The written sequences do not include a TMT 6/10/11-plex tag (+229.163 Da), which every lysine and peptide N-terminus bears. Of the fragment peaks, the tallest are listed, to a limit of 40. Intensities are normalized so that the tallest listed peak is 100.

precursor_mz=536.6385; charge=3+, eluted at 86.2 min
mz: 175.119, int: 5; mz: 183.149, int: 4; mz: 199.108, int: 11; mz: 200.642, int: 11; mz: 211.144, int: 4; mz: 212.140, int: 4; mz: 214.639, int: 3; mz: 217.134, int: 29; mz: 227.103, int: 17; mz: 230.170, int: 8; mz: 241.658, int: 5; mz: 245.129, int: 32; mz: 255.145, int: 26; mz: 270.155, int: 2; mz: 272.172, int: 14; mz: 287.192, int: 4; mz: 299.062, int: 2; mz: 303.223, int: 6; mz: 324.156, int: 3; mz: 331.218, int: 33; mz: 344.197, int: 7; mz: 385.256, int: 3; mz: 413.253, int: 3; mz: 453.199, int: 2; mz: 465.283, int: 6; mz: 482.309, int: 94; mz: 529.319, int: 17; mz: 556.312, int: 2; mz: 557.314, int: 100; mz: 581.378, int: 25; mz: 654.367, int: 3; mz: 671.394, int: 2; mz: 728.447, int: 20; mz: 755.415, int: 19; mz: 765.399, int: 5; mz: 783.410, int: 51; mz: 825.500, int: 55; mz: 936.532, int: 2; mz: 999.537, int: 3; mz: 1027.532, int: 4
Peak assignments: 175.12 = y1 +R, 272.17 = y2 +P, 385.26 = y3 +L, 482.31 = y4 +P, 241.66 = y4++, 581.38 = y5 +V, 728.45 = y6 +F, 825.50 = y7 +P, 413.25 = y7++, 331.22 = b1 +T, 557.31 = b3 +PE, 654.37 = b4 +P, 783.41 = b5 +E, 1027.53 = b7 +PF, 255.15 = y2-NH3, 465.28 = y4-NH3, 936.53 = y8-H2O, 765.40 = b5-H2O, 303.22 = a1, 529.32 = a3, 755.42 = a5, 999.54 = a7, 183.15 = internal PL-CO, 199.11 = internal PE-CO, 211.14 = internal PL, 217.13 = internal PF-CO, 227.10 = internal PE, 245.13 = internal PF, 324.16 = internal PEP, 344.20 = internal PFV, 453.20 = internal PEPE, 230.17 = whole tag
What it could be:
1. TPEPEPFVPLPR - near certain, 99%
Modified residues: only the fixed ones | Bonds covered: 10 of 11 | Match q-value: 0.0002 | Protein: Z band alternatively spliced PDZ-motif protein 67, isoform G (Zasp67, Q9VT49) | Observed mass: 1606.894 Da | Order taken from the database: P2-E3

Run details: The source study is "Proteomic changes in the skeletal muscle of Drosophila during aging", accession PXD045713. Sample source (organism): Drosophila melanogaster. Recorded for this sample: run type: fraction series; strain: w1118; material: thorax (skeletal muscle), male; mixed conditions: age 1 week and 8 weeks; fraction: 13. Proteolytic enzyme: trypsin. The instrument in this experiment was Orbitrap Fusion; ions were fragmented by HCD.